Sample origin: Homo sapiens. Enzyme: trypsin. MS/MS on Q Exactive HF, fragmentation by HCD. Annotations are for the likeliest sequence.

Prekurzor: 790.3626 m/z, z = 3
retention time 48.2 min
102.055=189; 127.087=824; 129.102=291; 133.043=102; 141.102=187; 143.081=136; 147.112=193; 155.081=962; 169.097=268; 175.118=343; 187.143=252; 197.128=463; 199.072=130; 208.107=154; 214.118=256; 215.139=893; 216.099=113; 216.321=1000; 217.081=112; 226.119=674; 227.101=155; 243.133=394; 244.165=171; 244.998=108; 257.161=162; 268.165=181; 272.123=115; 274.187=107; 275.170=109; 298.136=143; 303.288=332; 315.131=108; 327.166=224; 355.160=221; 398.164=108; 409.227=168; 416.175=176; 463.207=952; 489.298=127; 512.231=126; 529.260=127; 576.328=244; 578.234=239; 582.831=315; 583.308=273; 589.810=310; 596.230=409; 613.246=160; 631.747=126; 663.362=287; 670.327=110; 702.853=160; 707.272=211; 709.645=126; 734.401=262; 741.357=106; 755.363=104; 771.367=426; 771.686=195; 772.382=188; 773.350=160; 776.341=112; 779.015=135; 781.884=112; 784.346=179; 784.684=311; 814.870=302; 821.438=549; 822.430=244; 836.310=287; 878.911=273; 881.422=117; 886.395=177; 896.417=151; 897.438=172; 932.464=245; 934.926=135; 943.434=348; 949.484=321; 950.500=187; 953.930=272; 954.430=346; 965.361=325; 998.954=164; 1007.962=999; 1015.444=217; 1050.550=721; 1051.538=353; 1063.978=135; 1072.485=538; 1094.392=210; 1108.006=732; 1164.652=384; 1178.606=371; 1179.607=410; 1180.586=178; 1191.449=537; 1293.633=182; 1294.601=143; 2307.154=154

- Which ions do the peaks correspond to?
  m/z 175.118: y1 +R
m/z 463.207: y4 +AGC(cam)
m/z 578.234: y5 +D
m/z 707.272: y6 +E
m/z 836.310: y7 +E
m/z 965.361: y8 +E
m/z 1094.392: y9 +E
m/z 1191.449: y10 +P
m/z 596.230: y10++
m/z 631.747: y11++ +A
m/z 814.870: y14++ +RPL
m/z 878.911: y15++ +K
m/z 943.434: y16++ +E
m/z 1007.962: y17++ +E
m/z 1072.485: y18++ +E
m/z 1108.006: y19++ +A
m/z 155.081: b2 +GP
m/z 226.119: b3 +A
m/z 355.160: b4 +E
m/z 613.246: b6 +EE
m/z 897.438: b8 +KR
m/z 1178.606: b11 +PLA
m/z 589.810: b11++
m/z 702.853: b13++ +PE
m/z 896.417: b16++ +EEE
m/z 953.930: b17++ +D
m/z 934.926: y16-NH3++
m/z 998.954: y17-H2O++
m/z 1063.978: y18-NH3++
m/z 208.107: b3-H2O
m/z 127.087: a2
m/z 327.166: a4
m/z 784.346: parent-H2O+++
m/z 784.684: parent-NH3+++
m/z 141.102: internal-PA-CO
m/z 169.097: internal-PA
m/z 227.101: internal-PE
m/z 298.136: internal-PAE
m/z 102.055: imm. E
m/z 133.043: imm. C(cam)
m/z 954.430: b17++ 13C
m/z 1179.607: b11 13C

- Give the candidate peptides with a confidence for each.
  GPAEEEKRPLAPEEEEDAGC(cam)R
Probability: 0.99
Apparently also in the isolation window: ELVGDTGSQEGDHEPSGSETEEDTSSSPHR, charge 4, m/z 789.83; its peaks: b2 243.133, y3 409.227, y6 670.327, y7 771.367, y8 886.395, y9 1015.444